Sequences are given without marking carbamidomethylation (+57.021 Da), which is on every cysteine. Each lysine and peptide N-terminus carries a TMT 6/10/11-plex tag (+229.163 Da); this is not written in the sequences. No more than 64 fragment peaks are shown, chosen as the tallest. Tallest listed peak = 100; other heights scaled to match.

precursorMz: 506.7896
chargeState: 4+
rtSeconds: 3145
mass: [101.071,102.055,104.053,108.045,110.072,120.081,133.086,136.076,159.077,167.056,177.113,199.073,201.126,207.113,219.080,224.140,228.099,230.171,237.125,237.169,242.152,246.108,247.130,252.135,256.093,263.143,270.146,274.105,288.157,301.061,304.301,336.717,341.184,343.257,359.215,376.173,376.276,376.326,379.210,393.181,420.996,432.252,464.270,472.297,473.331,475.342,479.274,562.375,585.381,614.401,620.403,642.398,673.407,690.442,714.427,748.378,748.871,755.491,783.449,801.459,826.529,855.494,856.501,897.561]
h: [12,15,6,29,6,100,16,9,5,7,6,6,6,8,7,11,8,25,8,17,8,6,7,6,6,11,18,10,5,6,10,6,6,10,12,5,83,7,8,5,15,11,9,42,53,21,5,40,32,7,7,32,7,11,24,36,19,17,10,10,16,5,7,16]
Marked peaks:
- 376.276: y1 +K
- 475.342: y2 +V
- 562.375: y3 +S
- 690.442: y4 +Q
- 359.215: b1 +E
- 472.297: b2 +L
- 585.381: b3 +L
- 714.427: b4 +E
- 801.459: b5 +S
- 673.407: y4-NH3
- 336.717: y4-H2O 2+
- 783.449: b5-H2O
- 256.093: internal-DSA-H2O
- 274.105: internal-DSA
- 101.071: immonium Q
- 102.055: immonium E
- 120.081: immonium F
- 230.171: whole tag
Match: ELLESFDSALQSVK - 99%
Calculated monoisotopic mass: 2023.1243 Da
Precursor error: +2.5 ppm
Intensity explained: 47%
Backbone bonds with an ion: 9 of 13
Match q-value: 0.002
Precursor neutral mass: 2023.129 Da
Probably co-isolated: IEGLLAAFPK [z=3] - y2 473.331, b4 642.398, b5 755.491, b6 826.529, b7 897.561

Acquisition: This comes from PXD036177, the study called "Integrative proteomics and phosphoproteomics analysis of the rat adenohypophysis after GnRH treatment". Species of origin: Rattus norvegicus. Experimental condition: material: adenohypophysis; multiplexed conditions: negative control and GnRH (gonadorelin) treated. Proteolysis was carried out with trypsin. MS/MS on Q Exactive HF, fragmentation by HCD.